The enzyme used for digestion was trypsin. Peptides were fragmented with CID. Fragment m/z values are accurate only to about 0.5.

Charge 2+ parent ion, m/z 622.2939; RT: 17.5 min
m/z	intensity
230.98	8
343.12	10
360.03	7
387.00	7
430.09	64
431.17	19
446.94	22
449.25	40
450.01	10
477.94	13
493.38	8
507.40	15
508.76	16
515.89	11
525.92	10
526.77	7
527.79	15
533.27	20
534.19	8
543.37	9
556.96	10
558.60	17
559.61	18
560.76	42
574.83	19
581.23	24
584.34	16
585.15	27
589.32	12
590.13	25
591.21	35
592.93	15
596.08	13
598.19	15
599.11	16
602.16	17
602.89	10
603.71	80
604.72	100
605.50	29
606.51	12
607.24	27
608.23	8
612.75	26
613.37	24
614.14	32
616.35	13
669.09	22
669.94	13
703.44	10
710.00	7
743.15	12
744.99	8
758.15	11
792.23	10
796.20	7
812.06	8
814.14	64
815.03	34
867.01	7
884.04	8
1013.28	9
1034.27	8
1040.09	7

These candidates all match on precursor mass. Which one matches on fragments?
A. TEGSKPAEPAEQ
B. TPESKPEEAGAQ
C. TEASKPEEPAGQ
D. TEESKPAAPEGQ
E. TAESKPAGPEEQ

TEESKPAAPEGQ, choice D. Per candidate, the matched b and y ions number 4 for A, 3 for B, 6 for C, 12 for D and 3 for E.

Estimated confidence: 0.99
Interpreted peaks:
mz,ion
230.98,b2
360.03,b3
430.09,y4
431.17,y4 M+1
446.94,b4
556.96,b5-H2O
613.37,precursor-H2O 2+
614.14,precursor-NH3 2+
669.09,y7
743.15,b7
796.20,b8-H2O
814.14,b8
815.03,b8 M+1
1013.28,y10
1040.09,b10